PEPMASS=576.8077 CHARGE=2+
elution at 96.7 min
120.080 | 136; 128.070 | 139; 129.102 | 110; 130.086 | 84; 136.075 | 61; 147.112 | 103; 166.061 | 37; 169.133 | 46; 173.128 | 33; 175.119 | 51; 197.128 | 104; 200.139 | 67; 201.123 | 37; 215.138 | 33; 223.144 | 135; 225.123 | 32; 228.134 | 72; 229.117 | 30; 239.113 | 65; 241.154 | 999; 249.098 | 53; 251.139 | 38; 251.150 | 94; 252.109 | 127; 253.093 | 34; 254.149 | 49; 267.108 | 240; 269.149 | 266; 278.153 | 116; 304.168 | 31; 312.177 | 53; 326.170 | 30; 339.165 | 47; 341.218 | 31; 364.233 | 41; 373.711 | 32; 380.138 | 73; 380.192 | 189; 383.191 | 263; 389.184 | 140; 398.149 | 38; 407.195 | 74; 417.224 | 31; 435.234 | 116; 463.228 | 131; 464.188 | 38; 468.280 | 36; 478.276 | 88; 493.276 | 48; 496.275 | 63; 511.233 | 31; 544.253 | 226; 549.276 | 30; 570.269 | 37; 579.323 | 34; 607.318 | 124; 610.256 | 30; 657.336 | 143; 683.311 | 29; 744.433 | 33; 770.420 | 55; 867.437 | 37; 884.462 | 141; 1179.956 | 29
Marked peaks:
147.112	y1
278.153	y2
407.195	y3
544.253	y4
657.336	y5
770.420	y6
884.462	y7
269.149	b2
383.191	b3
496.275	b4
373.711	b6++
129.102	y1-H2O
130.086	y1-NH3
389.184	y3-H2O
867.437	y7-NH3
251.139	b2-H2O
128.070	a1
241.154	a2
468.280	a4
200.139	int. LN-CO
228.134	int. LN
239.113	int. HE-CO
249.098	int. HE-H2O
251.150	int. LH
267.108	int. HE
341.218	int. LNI
364.233	int. ILH
380.138	int. HEM-H2O
380.192	int. LHE
398.149	int. HEM
478.276	int. NILH
493.276	int. ILHE
511.233	int. LHEM
Best candidate: [Delta:H(2)C(2)]-ELNILHEMK, highly likely
Modifications: an acetaldehyde adduct on the N-terminus | Monoisotopic mass: 1151.6009 Da | Bonds covered: 7 of 8 | Source protein: Integrin alpha-4 (ITGA4, P13612) | Position in protein: 290-298 | Taxon: Homo sapiens | Stretches of unproven order: E1-L2

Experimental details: Sample species: Homo sapiens. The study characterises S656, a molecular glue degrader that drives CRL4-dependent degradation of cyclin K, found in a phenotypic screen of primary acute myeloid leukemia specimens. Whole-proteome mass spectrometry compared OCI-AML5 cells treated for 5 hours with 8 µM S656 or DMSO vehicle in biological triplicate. Experimental condition: strain: OCI-AML5; material: cells. Digestion: trypsin. Setup: Q Exactive HF, HCD.